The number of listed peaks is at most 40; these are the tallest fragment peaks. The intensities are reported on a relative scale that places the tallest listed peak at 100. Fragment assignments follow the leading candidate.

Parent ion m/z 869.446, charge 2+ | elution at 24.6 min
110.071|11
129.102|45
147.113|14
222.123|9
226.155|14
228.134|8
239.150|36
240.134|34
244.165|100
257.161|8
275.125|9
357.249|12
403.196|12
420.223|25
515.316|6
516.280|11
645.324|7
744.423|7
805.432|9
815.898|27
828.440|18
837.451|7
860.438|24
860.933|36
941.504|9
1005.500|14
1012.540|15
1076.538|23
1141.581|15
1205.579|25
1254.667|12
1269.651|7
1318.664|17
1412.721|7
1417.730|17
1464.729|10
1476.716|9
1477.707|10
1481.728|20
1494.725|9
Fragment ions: 129.102 = y1-H2O; 147.113 = y1; 226.155 = y2-H2O; 239.150 = b2-H2O; 240.134 = b2-NH3; 244.165 = y2; 257.161 = b2; 357.249 = y3; 403.196 = b3-NH3; 420.223 = b3; 515.316 = y5; 516.280 = b4-NH3; 645.324 = b5-NH3; 744.423 = y7; 860.438 = precursor-H2O^2+; 860.933 = precursor-NH3^2+; 941.504 = y9-CH4SO; 1005.500 = y9; 1012.540 = y10-CH4SO; 1076.538 = y10; 1141.581 = y11-CH4SO; 1205.579 = y11; 1254.667 = y12-CH4SO; 1318.664 = y12; 1417.730 = y13-CH4SO; 1476.716 = b13-H2O; 1477.707 = b13-NH3; 1481.728 = y13; 1494.725 = b13
ID: QKYLEANM[+15.9949]TQSALPK
Certainty: 99%
PTMs: oxidation on M8
Elemental formula: C75H124N20O25S
Share of listed intensity explained: 83%
Bonds covered: 10 of 14
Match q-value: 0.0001
Protein match: Obg-like ATPase 1 (OLA1, Q9NTK5)
Organism: Homo sapiens

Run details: Sample from Homo sapiens. Conditions of this sample: material: right atrium biopsy; clinical group: mitral valve regurgitation; fraction: 3. The digest was prepared with trypsin. Fragmentation was carried out by HCD, with Q Exactive as the instrument.